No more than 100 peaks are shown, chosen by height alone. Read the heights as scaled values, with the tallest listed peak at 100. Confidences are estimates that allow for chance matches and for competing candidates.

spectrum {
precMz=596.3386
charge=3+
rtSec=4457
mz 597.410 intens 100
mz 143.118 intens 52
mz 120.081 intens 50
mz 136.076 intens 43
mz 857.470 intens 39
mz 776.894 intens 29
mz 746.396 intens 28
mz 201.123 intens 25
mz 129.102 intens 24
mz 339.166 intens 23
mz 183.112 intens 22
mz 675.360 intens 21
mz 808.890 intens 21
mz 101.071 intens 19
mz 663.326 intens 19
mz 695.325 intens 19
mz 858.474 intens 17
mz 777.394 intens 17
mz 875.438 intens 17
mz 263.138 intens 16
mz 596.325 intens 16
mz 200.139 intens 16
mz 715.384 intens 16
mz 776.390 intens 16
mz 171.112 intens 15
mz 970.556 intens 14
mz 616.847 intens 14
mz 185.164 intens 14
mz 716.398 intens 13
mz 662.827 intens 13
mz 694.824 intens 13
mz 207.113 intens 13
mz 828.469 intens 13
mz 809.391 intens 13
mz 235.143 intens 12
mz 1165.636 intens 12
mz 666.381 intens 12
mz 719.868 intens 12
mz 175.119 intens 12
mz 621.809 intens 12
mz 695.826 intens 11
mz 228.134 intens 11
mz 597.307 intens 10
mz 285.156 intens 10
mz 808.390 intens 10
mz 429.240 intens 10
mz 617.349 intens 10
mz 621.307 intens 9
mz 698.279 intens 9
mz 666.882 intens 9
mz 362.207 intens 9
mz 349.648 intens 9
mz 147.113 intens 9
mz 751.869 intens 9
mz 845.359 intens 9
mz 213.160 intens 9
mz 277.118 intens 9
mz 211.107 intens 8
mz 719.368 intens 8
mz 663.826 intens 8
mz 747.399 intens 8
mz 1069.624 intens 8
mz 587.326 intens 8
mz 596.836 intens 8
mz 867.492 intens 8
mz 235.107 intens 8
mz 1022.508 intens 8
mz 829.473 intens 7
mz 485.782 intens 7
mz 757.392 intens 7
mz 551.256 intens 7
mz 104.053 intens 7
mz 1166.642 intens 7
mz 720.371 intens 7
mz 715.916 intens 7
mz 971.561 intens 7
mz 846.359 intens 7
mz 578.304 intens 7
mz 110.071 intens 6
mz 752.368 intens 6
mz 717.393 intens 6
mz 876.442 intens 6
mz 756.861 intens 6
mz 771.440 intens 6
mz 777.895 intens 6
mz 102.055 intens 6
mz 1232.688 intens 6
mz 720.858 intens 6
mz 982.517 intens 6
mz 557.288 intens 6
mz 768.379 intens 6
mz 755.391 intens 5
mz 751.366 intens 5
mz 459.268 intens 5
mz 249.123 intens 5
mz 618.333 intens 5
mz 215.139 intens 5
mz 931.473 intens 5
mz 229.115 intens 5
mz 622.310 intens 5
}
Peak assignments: y1 +K 147.113; y8 857.470; y8²⁺ 429.240; y9 +L 970.556; y9²⁺ 485.782; y10 +V 1069.624; y11 +Y 1232.688; y11²⁺ 616.847; y12²⁺ +V 666.381; y13²⁺ +V 715.916; b2 +EV 229.115; y1-H2O 129.102; b2-H2O 211.107; b3-H2O 339.166; a1 102.055; a2 201.123; VVY internal 362.207; Q immonium 101.071; Y immonium 136.076; y11²⁺ M+1 617.349; y12²⁺ M+1 666.882; y8 M+1 858.474; y9 M+1 971.561
Proposed peptide: EVQVVYVLPDKALGEK - 99%
Modifications: none; Molecular formula: C82H135N19O25; Calculated mass: 1785.9877 Da; Bonds covered: 8 of 15; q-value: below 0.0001; Measured neutral mass: 1785.994 Da; Residues the ladder does not order: E1-V2, P9-E15
Another precursor seems to contribute: HDANIM[Oxidation]FLIQQANVR/3 at m/z 595.97, with y1 175.119; y4 459.268; b5 551.256; y5 587.326; y6 715.384; y7 828.469; b7 845.359

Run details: Protease: trypsin. Run on Orbitrap Exploris 480, fragmented with HCD.